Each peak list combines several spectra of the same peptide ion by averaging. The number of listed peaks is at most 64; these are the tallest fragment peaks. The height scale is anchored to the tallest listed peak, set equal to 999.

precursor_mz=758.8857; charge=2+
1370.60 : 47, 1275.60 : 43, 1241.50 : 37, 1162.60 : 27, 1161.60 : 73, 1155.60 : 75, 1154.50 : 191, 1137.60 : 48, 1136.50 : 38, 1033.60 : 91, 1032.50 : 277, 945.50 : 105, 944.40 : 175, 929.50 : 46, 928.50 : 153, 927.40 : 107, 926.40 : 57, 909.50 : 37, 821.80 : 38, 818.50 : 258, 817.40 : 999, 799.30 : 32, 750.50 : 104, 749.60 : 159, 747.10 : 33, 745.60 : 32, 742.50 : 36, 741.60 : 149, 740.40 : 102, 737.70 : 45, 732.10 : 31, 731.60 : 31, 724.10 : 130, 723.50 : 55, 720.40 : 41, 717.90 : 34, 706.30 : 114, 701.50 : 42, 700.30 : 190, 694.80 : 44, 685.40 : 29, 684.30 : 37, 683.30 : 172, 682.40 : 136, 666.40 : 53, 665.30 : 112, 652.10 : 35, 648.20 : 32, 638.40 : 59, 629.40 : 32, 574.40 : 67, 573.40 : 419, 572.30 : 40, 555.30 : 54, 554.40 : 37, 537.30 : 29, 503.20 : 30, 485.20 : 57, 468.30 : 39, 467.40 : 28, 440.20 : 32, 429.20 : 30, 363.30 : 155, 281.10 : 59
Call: AGINESQPFPISEK
Conf.: 99%
Lower-ranked matches: none found
Modified residues: none | Formula: C67H105N17O23 | Calculated mass: 1515.7569 Da | Explained intensity: 71% | Backbone bonds with an ion: 12 of 13 | From protein: Nucleoporin alm1 (alm1, Q9UTK5) | Position in protein: 1101-1114 | Protein's organism: Schizosaccharomyces pombe | Order not fixed by the main ion series: P10-I11
Annotation:
363.30 → y3
468.30 → b5-NH3
485.20 → b5
572.30 → b6
573.40 → y5
574.40 → y5 iso1
638.40 → y11^2+
682.40 → b7-H2O
683.30 → b7-NH3
684.30 → b7-NH3 iso1
694.80 → y12^2+
700.30 → b7
720.40 → y6
723.50 → y13^2+
817.40 → y7
818.50 → y7 iso1
926.40 → b9-H2O
927.40 → b9-NH3
928.50 → y8-NH3
929.50 → y8-NH3 iso1
944.40 → b9
945.50 → y8
1032.50 → y9
1033.60 → y9 iso1
1136.50 → b11-H2O
1137.60 → b11-NH3
1154.50 → b11
1155.60 → b11 iso1
1161.60 → y10
1162.60 → y10 iso1
1241.50 → b12
1275.60 → y11
1370.60 → b13

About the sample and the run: Sample organism: Schizosaccharomyces pombe. Which fragmentation method? CID. Fragments were measured at unit resolution, so match them within 0.5 m/z.